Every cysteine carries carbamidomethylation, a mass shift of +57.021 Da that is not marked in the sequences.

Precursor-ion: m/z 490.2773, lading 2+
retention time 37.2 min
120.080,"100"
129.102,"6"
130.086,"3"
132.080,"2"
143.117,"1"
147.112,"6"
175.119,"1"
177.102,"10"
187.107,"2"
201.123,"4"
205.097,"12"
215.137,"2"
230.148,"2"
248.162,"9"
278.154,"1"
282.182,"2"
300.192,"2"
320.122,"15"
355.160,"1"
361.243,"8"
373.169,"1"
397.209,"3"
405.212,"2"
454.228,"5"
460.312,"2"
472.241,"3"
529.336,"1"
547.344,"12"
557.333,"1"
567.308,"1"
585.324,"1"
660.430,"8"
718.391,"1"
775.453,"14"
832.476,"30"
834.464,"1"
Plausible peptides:
1) FGDISVITK (confidence 0.99)
PTMs: none
Chemical formula: C45H74N10O14
Calculated mass: 978.5386 Da
Precursor error: +1.5 ppm
Explained intensity: 91%
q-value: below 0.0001
Source protein: Nuclear pore complex protein npp-16 (npp-16, Q7K6X4)
Residues: 130-138
Protein's organism: Caenorhabditis elegans
Order not shown by the fragments: none
Peak identities:
| m/z | ion |
|---|---|
| 120.080 | imm(F) |
| 129.102 | y1-H2O |
| 130.086 | y1-NH3 |
| 147.112 | y1 |
| 177.102 | a2 |
| 187.107 | SV internal |
| 201.123 | IS internal |
| 205.097 | b2 |
| 215.137 | IT internal |
| 230.148 | y2-H2O |
| 248.162 | y2 |
| 282.182 | ISV-H2O internal |
| 300.192 | ISV internal |
| 320.122 | b3 |
| 361.243 | y3 |
| 373.169 | GDIS internal |
| 460.312 | y4 |
| 529.336 | y5-H2O |
| 547.344 | y5 |
| 660.430 | y6 |
| 775.453 | y7 |
| 832.476 | y8 |

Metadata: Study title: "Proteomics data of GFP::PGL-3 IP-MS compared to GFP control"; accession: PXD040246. organism=Caenorhabditis elegans. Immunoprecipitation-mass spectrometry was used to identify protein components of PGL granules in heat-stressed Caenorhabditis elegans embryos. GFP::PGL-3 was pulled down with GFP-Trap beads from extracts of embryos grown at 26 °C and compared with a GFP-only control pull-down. The sample: material: embryos; treatment: heat stress (26 °C); extract: GFP-Trap immunoprecipitation. Cleavage enzyme: trypsin. Measured on Orbitrap Exploris 480 (HCD).